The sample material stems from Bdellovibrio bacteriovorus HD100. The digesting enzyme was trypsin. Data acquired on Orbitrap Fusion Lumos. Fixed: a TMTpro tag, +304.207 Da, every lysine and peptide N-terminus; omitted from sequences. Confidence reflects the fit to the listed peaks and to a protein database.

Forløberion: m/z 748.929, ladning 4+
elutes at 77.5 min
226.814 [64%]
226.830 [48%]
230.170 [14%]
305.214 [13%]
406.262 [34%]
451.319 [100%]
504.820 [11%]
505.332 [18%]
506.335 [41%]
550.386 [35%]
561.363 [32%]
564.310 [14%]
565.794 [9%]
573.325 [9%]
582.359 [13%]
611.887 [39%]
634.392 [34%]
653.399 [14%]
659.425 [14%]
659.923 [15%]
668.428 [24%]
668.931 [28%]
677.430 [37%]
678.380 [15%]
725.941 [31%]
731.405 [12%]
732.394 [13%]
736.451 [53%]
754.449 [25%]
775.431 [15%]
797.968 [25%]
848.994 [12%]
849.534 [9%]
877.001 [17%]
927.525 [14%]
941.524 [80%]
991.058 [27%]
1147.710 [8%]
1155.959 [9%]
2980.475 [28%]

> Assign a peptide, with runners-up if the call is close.
* KGDVITLDGSTGEVYLGEVK: 0.99

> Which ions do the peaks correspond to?
  451.319 y1
  550.386 y2
  736.451 y4
  849.534 y5
  504.820 b4²⁺
  561.363 b5²⁺
  611.887 b6²⁺
  668.428 b7²⁺
  725.941 b8²⁺
  754.449 b9²⁺
  797.968 b10²⁺
  877.001 b12²⁺
  941.524 b13²⁺
  991.058 b14²⁺
  659.425 b7-H2O²⁺
  305.214 intact tag
  659.923 b7-H2O²⁺ 13C
  668.931 b7²⁺ 13C

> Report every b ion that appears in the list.
b4, b5, b6, b7, b8, b9, b10, b12, b13 and b14.